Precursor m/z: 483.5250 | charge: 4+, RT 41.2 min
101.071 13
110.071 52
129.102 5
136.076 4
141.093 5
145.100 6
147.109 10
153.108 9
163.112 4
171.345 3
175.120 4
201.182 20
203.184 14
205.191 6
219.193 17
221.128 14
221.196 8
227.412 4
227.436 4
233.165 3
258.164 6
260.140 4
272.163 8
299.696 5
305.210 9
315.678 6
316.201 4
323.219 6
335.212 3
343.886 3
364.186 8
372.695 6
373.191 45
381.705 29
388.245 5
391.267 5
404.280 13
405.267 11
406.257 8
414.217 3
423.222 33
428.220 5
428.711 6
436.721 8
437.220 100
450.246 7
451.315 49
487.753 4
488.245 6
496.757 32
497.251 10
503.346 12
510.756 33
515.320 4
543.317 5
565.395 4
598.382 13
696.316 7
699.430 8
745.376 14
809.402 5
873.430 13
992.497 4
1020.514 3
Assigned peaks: 451.315: y1, 598.382: y2, 299.696: y2^2, 699.430: y3, 406.257: b1, 543.317: b2, 272.163: b2^2, 315.678: b3^2, 745.376: b4, 373.191: b4^2, 873.430: b5, 437.220: b5^2, 1020.514: b6, 510.756: b6^2, 364.186: b4-18^2, 428.220: b5-18^2, 428.711: b5-17^2, 515.320: a2, 101.071: Imm-Q, 110.071: Imm-H, 305.210: intact tag
Top hit: [+304.2054]-THSDQFLVTFK[+304.2054]
Conf.: 99%
Mods: an iTRAQ 8-plex tag on the N-terminus and an iTRAQ 8-plex tag on K11
Error: -3.3 ppm
Share of listed intensity explained: 53%
Bonds covered: 9 of 10
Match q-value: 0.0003
Neutral mass: 1930.071 Da

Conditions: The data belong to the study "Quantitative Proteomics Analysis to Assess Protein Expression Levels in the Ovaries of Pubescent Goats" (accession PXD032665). Material from Capra hircus was analysed. The study compares ovarian protein abundance between prepubertal and pubertal goats of an indigenous breed to find proteins linked to puberty onset. Left ovaries from three prepubertal and three pubertal goats were labelled with iTRAQ, pooled and analysed together by LC-MS/MS. Proteolysis was carried out with trypsin. Which instrument? Q Exactive HF.